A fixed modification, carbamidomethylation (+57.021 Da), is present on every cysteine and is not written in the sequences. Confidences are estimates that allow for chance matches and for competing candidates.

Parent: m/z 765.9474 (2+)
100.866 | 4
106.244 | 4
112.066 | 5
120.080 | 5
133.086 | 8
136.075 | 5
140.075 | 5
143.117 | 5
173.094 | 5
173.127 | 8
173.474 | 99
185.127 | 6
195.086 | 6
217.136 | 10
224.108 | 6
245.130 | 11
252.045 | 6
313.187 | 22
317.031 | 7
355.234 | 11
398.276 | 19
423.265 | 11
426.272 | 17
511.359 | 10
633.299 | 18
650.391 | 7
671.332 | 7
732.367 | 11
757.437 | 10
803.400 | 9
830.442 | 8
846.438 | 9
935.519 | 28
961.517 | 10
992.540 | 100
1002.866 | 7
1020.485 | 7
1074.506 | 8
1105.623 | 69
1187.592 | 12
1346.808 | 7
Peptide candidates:
1. LAAGILGGLDNIYIK - 99%
Molecular formula: C71H119N17O20
Calculated mass: 1529.8817 Da
Explained intensity: 49%
Backbone bonds with an ion: 7 of 14
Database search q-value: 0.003
Observed mass: 1529.880 Da
Fragment matches:
y3	423.265
y5	650.391
y8	935.519
y9	992.540
y10	1105.623
b2	185.127
b4	313.187
b5	426.272
a5	398.276
parent-NH3++	757.437
int AGIL	355.234
imm Y	136.075

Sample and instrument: Sample origin: Schizosaccharomyces japonicus. Sample details: material: vegetative cells; genotype: Pab2-TurboID fusion; treatment: bait: Pab2-TurboID proximity labeling; extract: streptavidin enrichment of biotinylated proteins. The proteins had been digested by trypsin. Recorded with HCD fragmentation (instrument: Orbitrap Fusion).